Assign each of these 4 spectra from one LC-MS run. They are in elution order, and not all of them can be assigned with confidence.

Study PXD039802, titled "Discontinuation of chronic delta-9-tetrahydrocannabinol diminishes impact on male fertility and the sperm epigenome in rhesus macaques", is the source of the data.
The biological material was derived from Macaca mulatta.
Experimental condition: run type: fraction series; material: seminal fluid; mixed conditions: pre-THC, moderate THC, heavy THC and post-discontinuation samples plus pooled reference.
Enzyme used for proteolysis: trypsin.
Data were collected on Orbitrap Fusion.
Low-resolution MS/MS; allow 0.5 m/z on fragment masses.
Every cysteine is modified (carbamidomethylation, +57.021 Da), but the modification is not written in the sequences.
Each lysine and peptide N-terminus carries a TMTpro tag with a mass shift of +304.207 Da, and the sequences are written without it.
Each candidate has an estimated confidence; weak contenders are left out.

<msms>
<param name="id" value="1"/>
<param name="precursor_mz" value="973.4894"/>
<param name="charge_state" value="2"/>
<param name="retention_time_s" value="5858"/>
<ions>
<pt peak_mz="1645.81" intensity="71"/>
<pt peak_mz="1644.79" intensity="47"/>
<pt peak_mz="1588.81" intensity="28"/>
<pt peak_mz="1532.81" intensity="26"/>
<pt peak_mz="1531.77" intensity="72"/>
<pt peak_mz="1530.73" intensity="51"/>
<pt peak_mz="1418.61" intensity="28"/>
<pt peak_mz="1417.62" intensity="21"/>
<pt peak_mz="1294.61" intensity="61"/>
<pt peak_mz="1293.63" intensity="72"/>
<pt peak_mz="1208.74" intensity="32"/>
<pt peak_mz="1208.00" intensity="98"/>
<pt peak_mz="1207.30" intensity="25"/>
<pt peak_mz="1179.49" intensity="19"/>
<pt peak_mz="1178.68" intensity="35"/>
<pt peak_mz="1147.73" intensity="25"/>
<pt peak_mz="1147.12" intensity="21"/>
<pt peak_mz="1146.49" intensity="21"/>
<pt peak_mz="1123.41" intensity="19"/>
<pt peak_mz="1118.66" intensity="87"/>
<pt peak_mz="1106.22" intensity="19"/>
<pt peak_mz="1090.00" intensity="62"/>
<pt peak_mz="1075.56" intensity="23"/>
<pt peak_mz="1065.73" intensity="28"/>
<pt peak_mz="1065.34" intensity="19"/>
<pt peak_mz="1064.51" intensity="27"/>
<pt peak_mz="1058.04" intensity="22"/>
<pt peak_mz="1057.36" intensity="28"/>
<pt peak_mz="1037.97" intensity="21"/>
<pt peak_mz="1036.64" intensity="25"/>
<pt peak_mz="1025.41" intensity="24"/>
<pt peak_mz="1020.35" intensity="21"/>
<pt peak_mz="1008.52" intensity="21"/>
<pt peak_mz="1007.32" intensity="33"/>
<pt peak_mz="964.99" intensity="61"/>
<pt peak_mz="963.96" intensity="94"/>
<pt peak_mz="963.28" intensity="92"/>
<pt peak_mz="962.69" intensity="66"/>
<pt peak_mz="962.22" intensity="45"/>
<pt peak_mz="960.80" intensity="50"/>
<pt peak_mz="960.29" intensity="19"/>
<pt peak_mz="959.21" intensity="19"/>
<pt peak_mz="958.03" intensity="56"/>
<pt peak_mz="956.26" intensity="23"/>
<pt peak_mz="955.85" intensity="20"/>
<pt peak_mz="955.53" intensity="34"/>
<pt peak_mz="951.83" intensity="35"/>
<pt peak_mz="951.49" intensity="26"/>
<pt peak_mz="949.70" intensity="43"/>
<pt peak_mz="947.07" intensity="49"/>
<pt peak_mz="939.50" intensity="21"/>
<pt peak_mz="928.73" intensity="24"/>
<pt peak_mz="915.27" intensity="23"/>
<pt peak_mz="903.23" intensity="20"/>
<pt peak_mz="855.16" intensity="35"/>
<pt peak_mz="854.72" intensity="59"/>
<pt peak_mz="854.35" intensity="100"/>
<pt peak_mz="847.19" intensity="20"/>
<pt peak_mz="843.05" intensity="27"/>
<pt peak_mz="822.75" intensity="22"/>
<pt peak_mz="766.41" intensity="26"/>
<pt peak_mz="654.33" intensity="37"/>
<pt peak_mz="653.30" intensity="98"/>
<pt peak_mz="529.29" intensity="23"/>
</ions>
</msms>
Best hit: STCPPCPAELLGGPSV - leaning, 65%; or another sequence or form - doubtful, 35%
Observed mass: 1944.964 Da
Ions assigned:
- y(6), 529.29
- b(3), 653.30
- b(3)+i, 654.33
- b(5), 847.19
- y(10), 939.50
- b(6), 1007.32
- b(6)+i, 1008.52
- y(13), 1293.63
- y(13)+i, 1294.61
- b(10), 1417.62
- b(11), 1530.73
- b(13), 1644.79

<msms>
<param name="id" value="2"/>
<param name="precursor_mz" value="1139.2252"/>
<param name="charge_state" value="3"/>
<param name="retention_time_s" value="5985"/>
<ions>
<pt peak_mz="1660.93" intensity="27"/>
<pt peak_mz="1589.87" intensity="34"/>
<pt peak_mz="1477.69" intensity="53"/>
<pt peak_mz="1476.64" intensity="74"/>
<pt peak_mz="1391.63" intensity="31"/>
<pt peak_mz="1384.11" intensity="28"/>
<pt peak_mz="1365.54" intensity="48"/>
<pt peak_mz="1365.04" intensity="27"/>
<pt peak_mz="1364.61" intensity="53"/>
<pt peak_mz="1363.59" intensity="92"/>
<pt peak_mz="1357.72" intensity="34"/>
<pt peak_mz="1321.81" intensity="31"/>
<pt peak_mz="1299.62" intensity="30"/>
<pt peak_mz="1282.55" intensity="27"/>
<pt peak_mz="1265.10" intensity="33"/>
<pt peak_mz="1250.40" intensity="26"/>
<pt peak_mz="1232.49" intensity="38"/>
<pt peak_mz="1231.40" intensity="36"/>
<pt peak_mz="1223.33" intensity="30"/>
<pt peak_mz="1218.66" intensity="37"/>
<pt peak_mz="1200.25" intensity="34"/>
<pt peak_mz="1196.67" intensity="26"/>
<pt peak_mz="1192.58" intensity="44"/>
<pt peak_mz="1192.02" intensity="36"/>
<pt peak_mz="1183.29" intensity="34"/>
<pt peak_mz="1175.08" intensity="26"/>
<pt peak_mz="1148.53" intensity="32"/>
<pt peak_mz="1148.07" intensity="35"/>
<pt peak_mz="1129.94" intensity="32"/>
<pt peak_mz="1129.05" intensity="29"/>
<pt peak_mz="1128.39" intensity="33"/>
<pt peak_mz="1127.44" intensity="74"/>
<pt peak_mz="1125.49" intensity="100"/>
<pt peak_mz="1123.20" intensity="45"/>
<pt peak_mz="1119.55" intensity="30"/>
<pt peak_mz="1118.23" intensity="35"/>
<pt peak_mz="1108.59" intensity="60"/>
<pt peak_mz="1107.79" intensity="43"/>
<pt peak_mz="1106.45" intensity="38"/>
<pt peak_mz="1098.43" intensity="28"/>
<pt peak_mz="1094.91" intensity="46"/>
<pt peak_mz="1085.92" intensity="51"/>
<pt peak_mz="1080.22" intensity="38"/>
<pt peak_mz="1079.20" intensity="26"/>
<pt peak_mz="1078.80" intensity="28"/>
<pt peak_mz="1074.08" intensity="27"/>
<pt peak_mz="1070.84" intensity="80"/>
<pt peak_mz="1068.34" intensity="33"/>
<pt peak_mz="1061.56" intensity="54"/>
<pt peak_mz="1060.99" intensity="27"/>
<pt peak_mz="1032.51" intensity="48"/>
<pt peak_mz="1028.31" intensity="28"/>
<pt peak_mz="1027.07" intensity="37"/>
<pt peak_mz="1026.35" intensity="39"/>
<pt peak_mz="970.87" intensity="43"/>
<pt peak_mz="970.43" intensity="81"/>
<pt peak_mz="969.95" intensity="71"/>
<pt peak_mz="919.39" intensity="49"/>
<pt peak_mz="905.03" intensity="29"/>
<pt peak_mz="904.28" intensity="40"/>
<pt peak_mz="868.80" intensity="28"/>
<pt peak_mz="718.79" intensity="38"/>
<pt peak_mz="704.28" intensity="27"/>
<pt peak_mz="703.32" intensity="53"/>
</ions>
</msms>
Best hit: LQENNHCHVACSALITDDLTDAIICAR isolated at M+1 - leaning, 65%; or LQENN[+0.9840]HCHVACSALITDDLTDAIICAR - doubtful, 15%; or LQEN[+0.9840]NHCHVACSALITDDLTDAIICAR - doubtful, 10%; or another sequence or form - doubtful, 10%
Observed mass: 3414.654 Da (M+1 peak)
Ions assigned for the first candidate:
- y(6), 703.32
- y(6)+i, 704.28
- b(21)³⁺ or b(13)-NH3²⁺, 905.03
- y(8), 919.39
- b(14)²⁺, 970.43
- b(15)²⁺, 1026.35
- y(9), 1032.51
- b(18)²⁺, 1192.02
- y(12), 1363.59
- y(12)+i, 1364.61
- y(13), 1476.64
- y(13)+i, 1477.69
- y(14), 1589.87
- y(15), 1660.93

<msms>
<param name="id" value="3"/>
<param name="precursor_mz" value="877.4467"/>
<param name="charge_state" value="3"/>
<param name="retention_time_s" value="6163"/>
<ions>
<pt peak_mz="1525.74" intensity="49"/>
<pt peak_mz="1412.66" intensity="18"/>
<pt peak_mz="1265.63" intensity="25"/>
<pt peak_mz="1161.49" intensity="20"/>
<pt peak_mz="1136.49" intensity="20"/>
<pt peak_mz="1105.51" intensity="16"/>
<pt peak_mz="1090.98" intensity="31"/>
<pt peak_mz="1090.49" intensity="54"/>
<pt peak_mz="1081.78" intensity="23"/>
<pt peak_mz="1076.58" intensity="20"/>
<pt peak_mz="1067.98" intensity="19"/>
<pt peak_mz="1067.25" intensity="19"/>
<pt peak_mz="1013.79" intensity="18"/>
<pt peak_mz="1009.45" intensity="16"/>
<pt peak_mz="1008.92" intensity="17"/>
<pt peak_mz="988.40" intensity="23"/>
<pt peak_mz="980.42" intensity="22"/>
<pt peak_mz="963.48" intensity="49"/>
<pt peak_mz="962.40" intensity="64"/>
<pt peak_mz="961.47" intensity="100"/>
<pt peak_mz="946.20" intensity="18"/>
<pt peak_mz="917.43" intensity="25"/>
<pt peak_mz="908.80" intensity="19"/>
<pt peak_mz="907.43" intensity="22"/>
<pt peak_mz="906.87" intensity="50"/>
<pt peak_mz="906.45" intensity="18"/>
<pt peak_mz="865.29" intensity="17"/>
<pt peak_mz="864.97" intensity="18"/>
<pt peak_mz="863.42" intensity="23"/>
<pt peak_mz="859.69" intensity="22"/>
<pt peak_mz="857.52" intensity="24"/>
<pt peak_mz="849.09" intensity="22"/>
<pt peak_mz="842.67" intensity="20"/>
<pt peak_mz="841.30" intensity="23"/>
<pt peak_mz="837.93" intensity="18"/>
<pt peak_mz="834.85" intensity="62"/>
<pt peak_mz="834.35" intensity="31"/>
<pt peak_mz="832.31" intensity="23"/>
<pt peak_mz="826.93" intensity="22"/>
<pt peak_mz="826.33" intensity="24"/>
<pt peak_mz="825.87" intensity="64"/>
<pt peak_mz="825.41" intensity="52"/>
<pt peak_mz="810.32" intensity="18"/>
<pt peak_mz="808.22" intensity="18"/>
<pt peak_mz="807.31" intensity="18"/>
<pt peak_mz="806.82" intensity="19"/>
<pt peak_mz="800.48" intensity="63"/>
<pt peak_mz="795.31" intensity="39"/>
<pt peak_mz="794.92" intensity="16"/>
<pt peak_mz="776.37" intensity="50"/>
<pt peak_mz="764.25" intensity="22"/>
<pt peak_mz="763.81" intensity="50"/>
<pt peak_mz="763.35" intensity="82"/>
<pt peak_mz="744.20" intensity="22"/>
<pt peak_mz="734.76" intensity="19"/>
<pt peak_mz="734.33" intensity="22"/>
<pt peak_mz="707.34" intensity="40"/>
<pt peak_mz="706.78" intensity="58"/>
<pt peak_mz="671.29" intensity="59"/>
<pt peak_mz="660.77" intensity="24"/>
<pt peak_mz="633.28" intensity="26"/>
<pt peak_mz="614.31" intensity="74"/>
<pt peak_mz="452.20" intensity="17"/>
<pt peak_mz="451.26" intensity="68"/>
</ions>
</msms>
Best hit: TTNTDGEIEFISSMEGYK - fairly confident, 90%
Chemical formula: C102[13C]14H182N22[15N]4O40S
Theoretical neutral mass: 2629.3078 Da
Bonds covered: 9 of 17
Observed mass: 2629.318 Da
Ions assigned:
- y(1), 451.26
- y(1)+i, 452.20
- y(2), 614.31
- b(9)²⁺, 633.28
- y(3), 671.29
- b(10)²⁺, 706.78
- b(11)²⁺, 763.35
- y(4), 800.48
- b(12)²⁺, 806.82
- b(14)-H2O²⁺, 906.87
- b(15)²⁺, 980.42
- b(16)²⁺, 1008.92
- b(17)²⁺, 1090.49
- y(7), 1105.51
- b(8), 1136.49
- b(9), 1265.63
- b(10), 1412.66
- b(11), 1525.74

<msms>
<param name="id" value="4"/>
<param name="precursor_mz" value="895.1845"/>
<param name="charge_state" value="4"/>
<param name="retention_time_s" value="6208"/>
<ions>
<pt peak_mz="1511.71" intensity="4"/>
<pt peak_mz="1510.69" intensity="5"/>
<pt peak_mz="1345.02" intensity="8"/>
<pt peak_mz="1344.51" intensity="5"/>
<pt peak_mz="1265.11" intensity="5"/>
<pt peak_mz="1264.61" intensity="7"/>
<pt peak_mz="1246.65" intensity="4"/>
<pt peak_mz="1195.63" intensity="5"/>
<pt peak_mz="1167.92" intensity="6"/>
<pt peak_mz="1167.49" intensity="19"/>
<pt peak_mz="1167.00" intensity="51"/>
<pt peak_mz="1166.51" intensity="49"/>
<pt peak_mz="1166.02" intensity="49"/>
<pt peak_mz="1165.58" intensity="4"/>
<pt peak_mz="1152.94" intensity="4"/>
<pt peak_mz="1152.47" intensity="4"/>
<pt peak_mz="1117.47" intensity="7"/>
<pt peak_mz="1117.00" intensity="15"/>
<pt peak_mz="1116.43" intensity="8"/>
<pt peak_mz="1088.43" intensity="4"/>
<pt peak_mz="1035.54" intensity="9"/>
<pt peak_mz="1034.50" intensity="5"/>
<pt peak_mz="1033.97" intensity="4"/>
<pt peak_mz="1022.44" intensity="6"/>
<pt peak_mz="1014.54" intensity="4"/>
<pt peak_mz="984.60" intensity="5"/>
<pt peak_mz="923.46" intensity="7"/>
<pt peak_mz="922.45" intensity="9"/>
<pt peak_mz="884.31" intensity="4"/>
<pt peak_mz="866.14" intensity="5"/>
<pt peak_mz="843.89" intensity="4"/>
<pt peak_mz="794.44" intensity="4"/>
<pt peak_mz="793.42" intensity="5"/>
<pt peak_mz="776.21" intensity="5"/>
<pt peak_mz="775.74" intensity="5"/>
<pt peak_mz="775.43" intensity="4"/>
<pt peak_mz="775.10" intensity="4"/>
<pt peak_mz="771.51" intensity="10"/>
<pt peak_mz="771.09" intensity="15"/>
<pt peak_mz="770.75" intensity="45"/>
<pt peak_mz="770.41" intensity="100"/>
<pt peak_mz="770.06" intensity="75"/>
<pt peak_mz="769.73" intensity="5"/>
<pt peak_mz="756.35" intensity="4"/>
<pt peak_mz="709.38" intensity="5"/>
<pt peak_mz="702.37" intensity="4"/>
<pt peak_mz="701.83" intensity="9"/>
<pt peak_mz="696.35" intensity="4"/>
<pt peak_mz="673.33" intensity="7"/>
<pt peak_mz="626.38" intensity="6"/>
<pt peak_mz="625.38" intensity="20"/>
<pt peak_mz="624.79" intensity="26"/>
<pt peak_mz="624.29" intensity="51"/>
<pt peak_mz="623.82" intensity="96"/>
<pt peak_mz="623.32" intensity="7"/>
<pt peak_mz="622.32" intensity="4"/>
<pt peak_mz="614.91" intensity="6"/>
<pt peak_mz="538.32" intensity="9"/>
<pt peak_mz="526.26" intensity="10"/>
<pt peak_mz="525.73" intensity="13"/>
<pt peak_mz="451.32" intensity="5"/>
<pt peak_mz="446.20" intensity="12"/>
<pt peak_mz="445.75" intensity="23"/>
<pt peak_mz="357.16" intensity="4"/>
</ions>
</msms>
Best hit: GFAGDGILCSDIDECEMGVPVCPPASSK isolated at M+1 - confident, 99%
Chemical formula: C139[13C]14H244N34[15N]4O51S4
Theoretical neutral mass: 3575.6902 Da
Bonds covered: 14 of 27
Observed mass: 3576.709 Da (M+1 peak)
Ions assigned:
- y(6)²⁺, 445.75
- y(1), 451.32
- y(7)²⁺, 525.73
- y(2), 538.32
- y(9)²⁺, 623.82
- y(10)²⁺, 673.33
- y(4), 696.35
- y(11)²⁺, 701.83
- y(5)-H2O, 775.43
- y(5), 793.42
- b(7), 922.45
- b(7)+i, 923.46
- b(16)²⁺, 1022.44
- y(16)²⁺, 1033.97
- b(8), 1035.54
- b(18)²⁺, 1116.43
- b(19)²⁺, 1166.02
- b(9), 1195.63
- y(9), 1246.65
- b(12), 1510.69
- b(12)+i, 1511.71